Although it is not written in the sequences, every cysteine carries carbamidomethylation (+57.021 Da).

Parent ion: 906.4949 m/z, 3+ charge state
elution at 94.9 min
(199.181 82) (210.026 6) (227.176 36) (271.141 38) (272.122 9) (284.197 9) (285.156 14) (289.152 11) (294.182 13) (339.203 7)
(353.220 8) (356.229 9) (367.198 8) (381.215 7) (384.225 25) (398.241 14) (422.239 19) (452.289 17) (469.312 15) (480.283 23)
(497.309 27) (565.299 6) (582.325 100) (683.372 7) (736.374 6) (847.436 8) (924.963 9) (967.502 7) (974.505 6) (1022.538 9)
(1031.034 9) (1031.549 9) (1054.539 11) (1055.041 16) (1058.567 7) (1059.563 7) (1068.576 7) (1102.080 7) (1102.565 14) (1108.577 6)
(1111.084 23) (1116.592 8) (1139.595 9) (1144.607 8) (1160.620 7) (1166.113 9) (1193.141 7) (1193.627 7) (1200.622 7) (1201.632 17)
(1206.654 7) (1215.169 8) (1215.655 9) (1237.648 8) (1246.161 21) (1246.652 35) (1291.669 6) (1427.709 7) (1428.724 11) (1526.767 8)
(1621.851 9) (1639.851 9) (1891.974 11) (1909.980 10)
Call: LLGNVLVCVLAHHFGKEFTPPVQAA - strong
Modifications: only the fixed ones; Mass error: +3.9 ppm; Share of listed intensity explained: 68%; Backbone bonds with an ion: 11 of 24; Protein: Hemoglobin subunit beta (HBB, P68871); Residues: 106-130; Taxon: Homo sapiens; Measured neutral mass: 2716.463 Da
Labelled peaks:
199.181	a2
227.176	b2
271.141	y3-H2O
272.122	y3-NH3
284.197	b3
285.156	int LGN
289.152	y3
294.182	int PPV
381.215	b4-NH3
384.225	int LGNV
398.241	b4
422.239	int PPVQ
469.312	a5
480.283	b5-NH3
497.309	b5
565.299	y6-NH3
582.325	y6
683.372	y7
1054.539	y19++
1055.041	y19++ 13C
1059.563	b19-H2O++
1068.576	b19++
1102.080	y20-H2O++
1102.565	y20-NH3++
1111.084	y20++
1144.607	y11
1160.620	y21++
1206.654	b22-NH3++
1215.169	b22++
1237.648	y23-NH3++
1246.161	y23++
1291.669	y12
1428.724	y13

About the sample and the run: The specimen is from Homo sapiens. Recorded for this sample: material: lung tissue; clinical group: adjacent non-malignant lung tissue; method: nanoLC-MS/MS, Q Exactive Plus, data-dependent, label-free. For these spectra the fragmentation method was HCD.